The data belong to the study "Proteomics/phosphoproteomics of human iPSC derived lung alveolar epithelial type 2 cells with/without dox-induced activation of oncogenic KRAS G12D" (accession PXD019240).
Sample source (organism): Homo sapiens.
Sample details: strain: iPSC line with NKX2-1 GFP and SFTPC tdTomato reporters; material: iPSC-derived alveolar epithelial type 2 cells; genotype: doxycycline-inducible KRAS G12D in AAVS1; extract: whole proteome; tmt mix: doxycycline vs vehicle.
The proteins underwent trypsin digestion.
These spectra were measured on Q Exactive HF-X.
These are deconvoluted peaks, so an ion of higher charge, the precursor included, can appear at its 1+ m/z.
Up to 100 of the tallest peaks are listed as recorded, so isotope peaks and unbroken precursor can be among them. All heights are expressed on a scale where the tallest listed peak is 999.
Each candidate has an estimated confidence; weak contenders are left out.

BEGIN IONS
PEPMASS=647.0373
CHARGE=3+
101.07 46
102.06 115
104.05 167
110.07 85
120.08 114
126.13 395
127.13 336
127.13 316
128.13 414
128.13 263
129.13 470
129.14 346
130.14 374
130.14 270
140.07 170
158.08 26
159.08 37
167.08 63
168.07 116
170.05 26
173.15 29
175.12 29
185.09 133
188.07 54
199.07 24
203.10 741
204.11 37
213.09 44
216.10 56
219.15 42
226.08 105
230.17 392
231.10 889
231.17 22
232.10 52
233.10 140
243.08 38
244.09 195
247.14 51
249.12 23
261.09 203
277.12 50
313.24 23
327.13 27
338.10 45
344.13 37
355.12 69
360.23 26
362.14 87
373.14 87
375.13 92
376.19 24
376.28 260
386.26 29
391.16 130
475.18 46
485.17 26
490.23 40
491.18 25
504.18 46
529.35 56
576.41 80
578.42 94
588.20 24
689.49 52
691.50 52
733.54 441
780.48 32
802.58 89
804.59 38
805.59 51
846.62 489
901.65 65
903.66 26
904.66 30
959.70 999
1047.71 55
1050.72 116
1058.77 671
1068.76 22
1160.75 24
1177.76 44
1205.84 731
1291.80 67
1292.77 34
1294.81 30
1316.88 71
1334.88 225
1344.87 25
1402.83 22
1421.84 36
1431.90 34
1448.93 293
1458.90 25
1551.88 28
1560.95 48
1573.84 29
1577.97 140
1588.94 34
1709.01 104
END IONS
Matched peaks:
102.06: E immonium
104.05: M immonium
120.08: F immonium
126.13: reporter
127.13: reporter
127.13: reporter
128.13: reporter
128.13: reporter
129.13: reporter
129.14: reporter
130.14: reporter
130.14: reporter
203.10: a2
204.11: a2 iso1
213.09: b2-H2O
216.10: internal EN-CO
219.15: internal FV-CO
226.08: internal EN-H2O
230.17: tag ion
231.10: b2
231.17: tag ion iso1
232.10: b2 iso1
233.10: internal EM-CO
243.08: internal EM-H2O
244.09: internal EN
247.14: internal FV
249.12: internal EF-CO
261.09: internal EM
277.12: internal EF
344.13: b3-H2O
355.12: internal ENE-H2O
360.23: internal FVL
362.14: b3
373.14: internal ENE
375.13: internal MEN
376.19: internal EFV
376.28: y1
391.16: internal NEF
490.23: internal NEFV
491.18: b4
504.18: internal EMEN
588.20: b5-NH3
733.54: y2
780.48: y9-H2O(2+)
846.62: y3
959.70: y4
1058.77: y5
1205.84: y6
1316.88: y7-H2O
1334.88: y7
1431.90: y8-NH3
1448.93: y8
1560.95: y9-NH3
1577.97: y9
1709.01: y10
Rank 1: TEMENEFVLIK[+229.1629]K[+229.1629]
Est. probability: 0.99
Calculated monoisotopic mass: 1938.0902 Da | Precursor error: -0.1 ppm | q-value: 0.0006 | Source protein: Keratin, type II cytoskeletal 8 (KRT8, P05787) | Position in protein: 187-198 | Organism: Homo sapiens | Measured neutral mass: 1938.090 Da | Stretches of unproven order: T1-E2